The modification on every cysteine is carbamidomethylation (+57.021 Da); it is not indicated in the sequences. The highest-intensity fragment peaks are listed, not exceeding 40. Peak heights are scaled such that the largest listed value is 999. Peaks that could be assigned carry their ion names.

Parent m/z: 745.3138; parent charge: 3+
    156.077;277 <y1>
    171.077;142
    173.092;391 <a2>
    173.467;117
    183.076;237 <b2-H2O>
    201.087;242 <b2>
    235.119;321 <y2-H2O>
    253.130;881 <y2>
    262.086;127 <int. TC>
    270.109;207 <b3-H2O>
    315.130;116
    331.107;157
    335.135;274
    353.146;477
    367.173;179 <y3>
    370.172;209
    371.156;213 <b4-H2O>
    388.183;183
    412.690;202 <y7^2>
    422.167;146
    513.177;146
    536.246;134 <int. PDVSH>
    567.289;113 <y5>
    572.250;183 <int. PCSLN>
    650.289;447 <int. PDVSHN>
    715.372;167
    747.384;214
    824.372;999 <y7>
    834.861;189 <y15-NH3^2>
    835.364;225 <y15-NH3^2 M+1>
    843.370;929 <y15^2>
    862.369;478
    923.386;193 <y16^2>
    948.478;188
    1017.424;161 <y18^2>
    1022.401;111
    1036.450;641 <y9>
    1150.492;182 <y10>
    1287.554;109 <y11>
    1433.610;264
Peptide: EASTCPDVSHNPDPCSLNPH (99%)
Molecular formula: C90H136N28O35S2 | Calculated mass: 2232.9164 Da | Share of listed intensity explained: 70% | Observed mass: 2232.920 Da | Termini: one end was not made by the enzyme

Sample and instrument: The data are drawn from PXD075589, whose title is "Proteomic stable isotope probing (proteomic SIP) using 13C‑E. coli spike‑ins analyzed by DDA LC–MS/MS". Sample details: organism: mouse gut microbiome with Escherichia coli spike-in; material: feces peptides spiked with E. coli peptides; treatment: 13C-labeled E. coli peptide spike-in; dose: 2 atom% 13C. Cleavage enzyme: trypsin. Data were collected with HCD fragmentation on Orbitrap Fusion.